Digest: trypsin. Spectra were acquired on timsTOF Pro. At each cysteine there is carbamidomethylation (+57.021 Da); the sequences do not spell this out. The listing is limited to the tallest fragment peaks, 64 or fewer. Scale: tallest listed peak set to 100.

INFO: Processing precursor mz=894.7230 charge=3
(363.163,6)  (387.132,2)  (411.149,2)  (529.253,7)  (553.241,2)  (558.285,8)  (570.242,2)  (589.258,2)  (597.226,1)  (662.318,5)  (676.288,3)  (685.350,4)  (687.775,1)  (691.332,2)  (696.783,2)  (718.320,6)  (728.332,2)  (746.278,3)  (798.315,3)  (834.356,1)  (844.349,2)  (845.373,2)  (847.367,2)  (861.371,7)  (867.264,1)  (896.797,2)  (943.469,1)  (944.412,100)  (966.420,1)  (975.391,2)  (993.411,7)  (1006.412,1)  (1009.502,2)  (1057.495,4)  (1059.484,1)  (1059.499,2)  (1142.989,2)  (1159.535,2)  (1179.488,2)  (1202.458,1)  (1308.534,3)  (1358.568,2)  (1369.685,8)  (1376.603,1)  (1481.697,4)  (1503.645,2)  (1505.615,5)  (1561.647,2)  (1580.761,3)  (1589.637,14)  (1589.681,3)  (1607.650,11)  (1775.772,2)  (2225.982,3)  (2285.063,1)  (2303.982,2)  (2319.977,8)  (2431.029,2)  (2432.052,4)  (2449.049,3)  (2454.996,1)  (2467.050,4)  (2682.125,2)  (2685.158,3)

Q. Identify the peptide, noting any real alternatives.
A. SQFPESWMWEDTTLPECPAQDK
How sure: very high, 99%

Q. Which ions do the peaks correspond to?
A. y8 at 944.412, b13-H2O at 1607.650, y19 at 2319.977, y5 at 558.285, y9 2+ at 529.253, b8 at 993.411, b3 at 363.163, y6 at 718.320, y20 at 2467.050, y9 at 1057.495, b6 at 676.288, y20-H2O at 2449.049, b10 at 1308.534, b8-H2O at 975.391, y13 at 1503.645, y14 2+ at 845.373, y7 at 847.367, int. PEC at 387.132, b7-H2O at 844.349, b9 at 1179.488, p at 2682.125, b5 at 589.258

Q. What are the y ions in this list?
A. y5, y6, y7, y8, y9, y13, y14, y19 and y20.

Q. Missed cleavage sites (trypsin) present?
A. Zero missed sites.